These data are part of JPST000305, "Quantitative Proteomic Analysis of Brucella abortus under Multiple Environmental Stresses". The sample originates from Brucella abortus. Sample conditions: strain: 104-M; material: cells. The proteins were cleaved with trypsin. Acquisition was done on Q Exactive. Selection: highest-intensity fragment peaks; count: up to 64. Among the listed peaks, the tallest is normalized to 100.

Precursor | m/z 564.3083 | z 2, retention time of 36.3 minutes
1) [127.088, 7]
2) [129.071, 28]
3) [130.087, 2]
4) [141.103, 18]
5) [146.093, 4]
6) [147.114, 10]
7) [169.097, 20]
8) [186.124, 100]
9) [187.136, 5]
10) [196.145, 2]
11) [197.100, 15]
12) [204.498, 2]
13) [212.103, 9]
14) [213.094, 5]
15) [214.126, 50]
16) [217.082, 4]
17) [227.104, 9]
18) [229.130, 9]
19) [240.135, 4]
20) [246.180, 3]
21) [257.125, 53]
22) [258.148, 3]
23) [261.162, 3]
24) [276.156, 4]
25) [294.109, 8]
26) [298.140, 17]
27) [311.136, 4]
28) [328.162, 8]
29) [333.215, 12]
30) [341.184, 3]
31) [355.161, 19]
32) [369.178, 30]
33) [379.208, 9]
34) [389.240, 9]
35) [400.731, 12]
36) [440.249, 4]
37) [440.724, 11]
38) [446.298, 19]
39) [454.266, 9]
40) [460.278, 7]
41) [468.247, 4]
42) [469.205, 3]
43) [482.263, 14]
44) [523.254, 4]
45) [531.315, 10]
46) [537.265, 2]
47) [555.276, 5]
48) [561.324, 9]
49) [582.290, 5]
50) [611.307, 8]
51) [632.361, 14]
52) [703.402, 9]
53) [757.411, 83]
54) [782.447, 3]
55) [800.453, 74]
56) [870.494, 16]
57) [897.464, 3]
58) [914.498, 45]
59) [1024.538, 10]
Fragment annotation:
| m/z | ion |
|---|---|
| 147.114 | y1 |
| 246.180 | y2 |
| 333.215 | y3 |
| 446.298 | y4 |
| 561.324 | y5 |
| 632.361 | y6 |
| 703.402 | y7 |
| 800.453 | y8 |
| 400.731 | y8++ |
| 914.498 | y9 |
| 328.162 | b3 |
| 130.087 | y1-NH3 |
| 782.447 | y8-H2O |
| 897.464 | y9-NH3 |
| 311.136 | b3-NH3 |
| 186.124 | a2 |
| 240.135 | int. PAA |
| 355.161 | int. PAAD |
| 468.247 | int. PAADI |
| 555.276 | int. PAADIS |
Call: NVNPAADISVK
Estimated probability: 99%
Elemental formula: C48H82N14O17 | Precursor error: +3.4 ppm | Protein match: Glutamate synthase [NADPH] large chain (gltB, Q57A29) | Residues: 1064-1074 | Taxon: Brucella abortus | Observed mass: 1126.602 Da
Likely interfering peptide: GAQLPEAAIEK, 2+, precursor 563.81. Ions: b3 257.125, y2 276.156, y3 389.240, y4 460.278, y5 531.315, y7 757.411, y8 870.494